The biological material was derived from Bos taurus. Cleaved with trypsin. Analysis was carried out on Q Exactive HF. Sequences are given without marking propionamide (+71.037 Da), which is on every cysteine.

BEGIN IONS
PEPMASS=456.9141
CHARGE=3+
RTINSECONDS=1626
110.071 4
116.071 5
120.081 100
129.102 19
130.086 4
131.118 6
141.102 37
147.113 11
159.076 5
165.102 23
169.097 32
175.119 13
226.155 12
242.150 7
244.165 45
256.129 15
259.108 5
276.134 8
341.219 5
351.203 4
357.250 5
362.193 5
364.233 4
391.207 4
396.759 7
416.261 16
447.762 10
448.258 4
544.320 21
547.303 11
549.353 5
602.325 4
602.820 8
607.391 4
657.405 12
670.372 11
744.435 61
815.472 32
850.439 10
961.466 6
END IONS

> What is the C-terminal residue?
K, lysine.

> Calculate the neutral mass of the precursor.
In daltons, 1367.720, from (m/z − 1.00728) × 3.

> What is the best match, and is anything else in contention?
1) FQDADGKHLLPK - 99%

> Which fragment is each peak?
110.071 -> immonium H; 120.081 -> immonium F; 129.102 -> y1-H2O; 130.086 -> y1-NH3; 147.113 -> y1; 226.155 -> y2-H2O; 244.165 -> y2; 259.108 -> b2-NH3; 276.134 -> b2; 357.250 -> y3; 364.233 -> int HLL; 396.759 -> y7(2+); 547.303 -> y10(2+); 602.325 -> y11-H2O(2+); 607.391 -> y5

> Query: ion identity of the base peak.
Identity of m/z 120.081: immonium F - the immonium ion of phenylalanine.

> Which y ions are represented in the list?
y1, y2, y3, y5, y7 and y10.